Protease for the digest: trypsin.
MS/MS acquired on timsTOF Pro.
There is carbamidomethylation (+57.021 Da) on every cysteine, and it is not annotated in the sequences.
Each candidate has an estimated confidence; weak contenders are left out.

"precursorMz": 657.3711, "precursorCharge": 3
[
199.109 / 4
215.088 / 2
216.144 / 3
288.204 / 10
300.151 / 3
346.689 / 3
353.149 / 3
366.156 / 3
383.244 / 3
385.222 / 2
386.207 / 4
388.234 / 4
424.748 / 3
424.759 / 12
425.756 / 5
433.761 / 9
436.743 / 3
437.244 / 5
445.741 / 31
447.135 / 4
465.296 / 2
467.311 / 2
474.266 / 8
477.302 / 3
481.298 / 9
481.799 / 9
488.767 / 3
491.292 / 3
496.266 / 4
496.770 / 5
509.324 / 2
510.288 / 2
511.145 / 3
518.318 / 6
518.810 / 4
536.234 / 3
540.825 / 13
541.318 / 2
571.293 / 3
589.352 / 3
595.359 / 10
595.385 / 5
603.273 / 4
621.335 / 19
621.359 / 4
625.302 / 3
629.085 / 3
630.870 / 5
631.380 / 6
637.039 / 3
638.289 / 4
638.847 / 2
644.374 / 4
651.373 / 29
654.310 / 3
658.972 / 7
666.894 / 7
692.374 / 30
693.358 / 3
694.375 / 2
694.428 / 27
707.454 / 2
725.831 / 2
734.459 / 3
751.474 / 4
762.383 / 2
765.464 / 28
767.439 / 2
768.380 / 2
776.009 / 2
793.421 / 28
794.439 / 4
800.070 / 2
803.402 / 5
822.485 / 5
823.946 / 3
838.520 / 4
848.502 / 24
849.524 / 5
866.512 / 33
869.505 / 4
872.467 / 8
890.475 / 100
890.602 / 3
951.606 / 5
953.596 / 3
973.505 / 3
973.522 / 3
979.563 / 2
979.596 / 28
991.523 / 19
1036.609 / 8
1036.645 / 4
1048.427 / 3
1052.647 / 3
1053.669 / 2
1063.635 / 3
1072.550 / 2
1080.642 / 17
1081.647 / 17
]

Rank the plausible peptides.
DIRPLVATLTPTAFVDLQ (prob. 0.99)

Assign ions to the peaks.
int. TP = 199.109; b7 2+ = 383.244; b3 = 385.222; b8-H2O 2+ = 424.748; b8 2+ = 433.761; y4 = 474.266; b9-H2O 2+ = 481.298; b9-H2O 2+ isotope = 481.799; b10 2+ = 540.825; b11 2+ = 589.352; b5 = 595.359; int. PLVATL = 595.385; y5 = 621.335; b12-H2O 2+ = 630.870; prec-H2O 3+ = 651.373; b13-NH3 2+ = 666.894; y6 = 692.374; b6 = 694.428; b7 = 765.464; y7 = 793.421; a8 = 838.520; b8-H2O = 848.502; b8 = 866.512; y8-H2O = 872.467; y8 = 890.475; a9 = 951.606; y9-H2O = 973.505; b9 = 979.596; y9 = 991.523; a10 = 1052.647; b10-NH3 = 1063.635; b10 = 1080.642; b10 isotope = 1081.647

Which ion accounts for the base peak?
Peak at m/z 890.475, assigned y8: the last 8 residues (PTAFVDLQ), charge 1+.

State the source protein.
RING-type domain-containing protein (XAT740_LOCUS9536, A0A814BMC7, Adineta ricciae), residues 125 to 142; it is shared, with other genes numbering 2.

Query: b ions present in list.
b3, b5, b6, b7, b8, b9, b10 and b11.

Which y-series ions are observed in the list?
y4, y5, y6, y7, y8 and y9.